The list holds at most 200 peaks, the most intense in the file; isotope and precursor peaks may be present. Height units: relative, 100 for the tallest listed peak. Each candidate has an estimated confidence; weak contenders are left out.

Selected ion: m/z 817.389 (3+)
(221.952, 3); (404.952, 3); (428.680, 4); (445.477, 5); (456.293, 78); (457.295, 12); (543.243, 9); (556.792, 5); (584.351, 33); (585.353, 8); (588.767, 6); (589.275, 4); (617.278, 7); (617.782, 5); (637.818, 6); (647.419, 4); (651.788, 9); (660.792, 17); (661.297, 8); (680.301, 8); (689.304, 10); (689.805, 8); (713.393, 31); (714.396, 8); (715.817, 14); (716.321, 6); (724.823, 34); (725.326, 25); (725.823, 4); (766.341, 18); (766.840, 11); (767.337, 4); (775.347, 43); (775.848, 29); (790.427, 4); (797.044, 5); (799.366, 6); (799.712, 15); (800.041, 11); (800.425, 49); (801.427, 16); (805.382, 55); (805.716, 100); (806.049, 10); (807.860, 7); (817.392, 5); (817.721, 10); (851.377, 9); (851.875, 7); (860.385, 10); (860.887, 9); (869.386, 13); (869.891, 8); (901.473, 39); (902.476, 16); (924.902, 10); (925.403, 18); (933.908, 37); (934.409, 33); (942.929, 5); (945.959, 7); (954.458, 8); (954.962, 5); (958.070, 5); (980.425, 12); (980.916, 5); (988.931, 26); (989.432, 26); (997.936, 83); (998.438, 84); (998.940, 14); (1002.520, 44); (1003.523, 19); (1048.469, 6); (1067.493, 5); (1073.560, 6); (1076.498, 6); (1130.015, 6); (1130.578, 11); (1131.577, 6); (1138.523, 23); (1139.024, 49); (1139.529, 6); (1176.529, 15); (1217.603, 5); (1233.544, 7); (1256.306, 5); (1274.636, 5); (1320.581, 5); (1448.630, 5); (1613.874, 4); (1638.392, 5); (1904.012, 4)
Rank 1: (prop)-KDDQPHEAAQGSGATTSEQPK(prop)R (80%)
Peak annotations:
* 456.293 = y3
* 457.295 = y3 isotope
* 543.243 = b4
* 556.792 = y10-H2O++
* 584.351 = y4
* 585.353 = y4 isotope
* 588.767 = b10++
* 617.278 = b11++
* 617.782 = b11++ isotope
* 637.818 = y12++
* 651.788 = b12-H2O++
* 660.792 = b12++
* 661.297 = b12++ isotope
* 680.301 = b13-H2O++
* 689.304 = b13++
* 689.805 = b13++ isotope
* 713.393 = y5
* 714.396 = y5 isotope
* 715.817 = b14-H2O++
* 716.321 = b14-H2O++ isotope
* 724.823 = b14++
* 725.326 = b14++ isotope
* 725.823 = b14++ 2nd isotope
* 766.341 = b15-H2O++
* 766.840 = b15-H2O++ isotope
* 767.337 = b15-H2O++ 2nd isotope
* 775.347 = b15++
* 775.848 = b15++ isotope
* 800.425 = y6
* 801.427 = y6 isotope
* 817.392 = precursor+++
* 817.721 = precursor+++ isotope
* 860.385 = b17-H2O++
* 860.887 = b17-H2O++ isotope
* 869.386 = b17++
* 869.891 = b17++ isotope
* 901.473 = y7
* 902.476 = y7 isotope
* 924.902 = b18-H2O++
* 925.403 = b18-NH3++
* 933.908 = b18++
* 934.409 = b18++ isotope
* 954.458 = y18++
* 954.962 = y18++ isotope
* 988.931 = b19-H2O++
* 989.432 = b19-H2O++ isotope
* 997.936 = b19++
* 998.438 = b19++ isotope
* 998.940 = b19++ 2nd isotope
* 1002.520 = y8
* 1003.523 = y8 isotope
* 1048.469 = b9
* 1067.493 = y20-NH3++
* 1073.560 = y9
* 1130.015 = b21-NH3++
* 1130.578 = y10
* 1131.577 = y10 isotope
* 1138.523 = b21++
* 1139.024 = b21++ isotope
* 1139.529 = b21++ 2nd isotope
* 1176.529 = b10
* 1217.603 = y11
* 1233.544 = b11
* 1274.636 = y12
* 1320.581 = b12
* 1448.630 = b14

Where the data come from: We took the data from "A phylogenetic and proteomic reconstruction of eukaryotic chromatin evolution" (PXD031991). Recorded for this sample: organism: Acanthamoeba castellanii; extract: acid-extracted histones. Enzymatic digestion was performed using trypsin. Instrument: Orbitrap Fusion Lumos; fragmentation: CID.